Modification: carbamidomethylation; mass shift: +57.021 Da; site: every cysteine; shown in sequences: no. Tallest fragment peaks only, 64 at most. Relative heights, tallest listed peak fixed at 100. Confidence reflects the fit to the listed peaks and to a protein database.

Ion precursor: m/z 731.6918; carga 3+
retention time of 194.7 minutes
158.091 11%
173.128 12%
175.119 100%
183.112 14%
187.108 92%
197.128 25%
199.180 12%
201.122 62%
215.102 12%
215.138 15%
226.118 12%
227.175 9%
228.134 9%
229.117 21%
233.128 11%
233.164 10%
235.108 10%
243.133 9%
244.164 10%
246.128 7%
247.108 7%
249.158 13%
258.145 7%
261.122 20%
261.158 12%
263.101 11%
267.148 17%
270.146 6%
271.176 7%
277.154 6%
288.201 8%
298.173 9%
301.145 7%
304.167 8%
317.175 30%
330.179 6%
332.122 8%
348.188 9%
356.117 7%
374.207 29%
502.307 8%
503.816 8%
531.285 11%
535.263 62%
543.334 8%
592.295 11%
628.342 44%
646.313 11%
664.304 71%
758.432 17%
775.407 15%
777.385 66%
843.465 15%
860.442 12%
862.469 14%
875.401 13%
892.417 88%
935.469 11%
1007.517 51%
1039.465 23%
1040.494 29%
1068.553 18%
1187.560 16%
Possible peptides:
1. DVSGKPYLFFFDLESCLR: confident
PTMs: only the fixed ones
Precursor error: -3.5 ppm
Intensity explained: 64%
Protein: Choline transporter-like protein (A0A5K4F551)
Residues: 72-89
Taxon: Schistosoma mansoni
Residues the ladder does not order: D1-V2, S3-L8, S15-C16
Interpreted peaks: y1 175.119, a2 187.108, y7 892.417, y5 664.304, y6 777.385, internal-DL-CO 201.122, y4 535.263, b9 1007.517, internal-PYL 374.207, y8 1039.465, internal-DL 229.117, internal-PY 261.122, internal-LE-CO 215.138, internal-YL-CO 249.158, y7-NH3 875.401, b8 860.442, b2 215.102, internal-LF 261.158, internal-PY-CO 233.128, y1-NH3 158.091, internal-FD 263.101, internal-LF-CO 233.164, internal-FD-CO 235.108, internal-LE 243.133, y2 288.201, y2-NH3 271.176, internal-YL 277.154

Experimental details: Source species: Schistosoma mansoni. Recorded for this sample: material: male head; time: adult, 45 days after mouse infection; sex: male. Digestion enzyme: trypsin.